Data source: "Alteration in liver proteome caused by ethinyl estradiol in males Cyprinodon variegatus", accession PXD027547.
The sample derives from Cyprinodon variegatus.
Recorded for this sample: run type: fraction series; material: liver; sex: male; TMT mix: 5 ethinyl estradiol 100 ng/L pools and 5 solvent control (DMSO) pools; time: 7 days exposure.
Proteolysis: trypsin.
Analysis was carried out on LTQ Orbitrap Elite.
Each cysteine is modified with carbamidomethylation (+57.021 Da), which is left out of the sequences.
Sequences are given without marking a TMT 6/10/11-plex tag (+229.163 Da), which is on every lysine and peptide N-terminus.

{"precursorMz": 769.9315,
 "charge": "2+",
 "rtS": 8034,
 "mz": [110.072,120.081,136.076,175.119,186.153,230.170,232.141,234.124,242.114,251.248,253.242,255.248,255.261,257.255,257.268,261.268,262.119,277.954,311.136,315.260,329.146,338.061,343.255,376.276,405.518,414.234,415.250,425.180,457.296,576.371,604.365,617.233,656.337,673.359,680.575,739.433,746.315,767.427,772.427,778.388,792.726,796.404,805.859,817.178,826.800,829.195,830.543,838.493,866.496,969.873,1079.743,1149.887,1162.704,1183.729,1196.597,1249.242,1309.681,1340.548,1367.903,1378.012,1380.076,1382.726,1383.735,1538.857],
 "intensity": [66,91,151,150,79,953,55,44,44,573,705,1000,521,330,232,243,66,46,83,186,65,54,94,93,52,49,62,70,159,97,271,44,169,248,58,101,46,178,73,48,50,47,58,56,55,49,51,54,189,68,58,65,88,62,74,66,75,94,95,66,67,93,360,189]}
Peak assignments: imm. F (120.081), imm. Y (136.076), y1 (175.119), tag ion (230.170), y2 (232.141), int. PGS (242.114), a1 (315.260), int. PGSS (329.146), b1 (343.255), int. NFY (425.180), b2 (457.296), a3 (576.371), b3 (604.365), y7-NH3 (656.337), y7 (673.359), a4 (739.433), b4 (767.427), y8 (772.427), b5 (866.496), y11 (1196.597), prec (1538.857)
ID: INFYVPGSSLGR 99%
Formula: C68[13C]4H112N17[15N]O19 | Explained intensity: 37% | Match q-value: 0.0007 | Neutral mass: 1537.848 Da | Order not shown by the fragments: P6-L10